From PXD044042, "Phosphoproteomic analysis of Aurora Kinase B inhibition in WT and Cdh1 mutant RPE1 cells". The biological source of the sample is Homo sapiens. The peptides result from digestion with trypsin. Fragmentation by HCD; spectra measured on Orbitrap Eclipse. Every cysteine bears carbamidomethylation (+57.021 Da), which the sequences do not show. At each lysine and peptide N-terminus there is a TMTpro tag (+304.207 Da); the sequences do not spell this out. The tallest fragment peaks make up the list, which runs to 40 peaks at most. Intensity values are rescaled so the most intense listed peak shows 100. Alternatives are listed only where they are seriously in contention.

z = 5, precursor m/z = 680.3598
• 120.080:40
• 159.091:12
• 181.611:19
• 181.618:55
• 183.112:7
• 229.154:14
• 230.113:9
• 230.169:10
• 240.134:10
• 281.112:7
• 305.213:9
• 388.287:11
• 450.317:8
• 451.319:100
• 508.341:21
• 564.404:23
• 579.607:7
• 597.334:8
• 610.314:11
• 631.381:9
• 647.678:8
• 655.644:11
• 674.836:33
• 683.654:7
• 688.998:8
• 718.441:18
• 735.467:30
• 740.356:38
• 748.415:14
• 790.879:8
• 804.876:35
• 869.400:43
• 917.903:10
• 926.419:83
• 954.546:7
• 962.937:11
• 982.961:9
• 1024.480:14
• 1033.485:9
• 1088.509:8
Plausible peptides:
1. ITNDAREDEMEENLTQVGSILGNLK (near certain)
Monoisotopic mass: 3396.7692 Da | Mass error: -1.9 ppm | Matched intensity: 62% | Bond coverage: 12 of 24 | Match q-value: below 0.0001 | Protein match: Synaptosomal-associated protein 23 (SNAP23, O00161) | Protein positions: 143-167 | Organism: Homo sapiens
Fragment ions:
* 230.113 = int. TQ
* 305.213 = cleaved tag
* 451.319 = y1
* 564.404 = y2
* 610.314 = b8(2+)
* 674.836 = b9(2+)
* 718.441 = y4-NH3
* 735.467 = y4
* 740.356 = b10(2+)
* 748.415 = b4
* 804.876 = b11(2+)
* 869.400 = b12(2+)
* 917.903 = b13-NH3(2+)
* 926.419 = b13(2+)
* 982.961 = b14(2+)
* 1024.480 = b15-H2O(2+)
* 1033.485 = b15(2+)
* 1088.509 = b16-H2O(2+)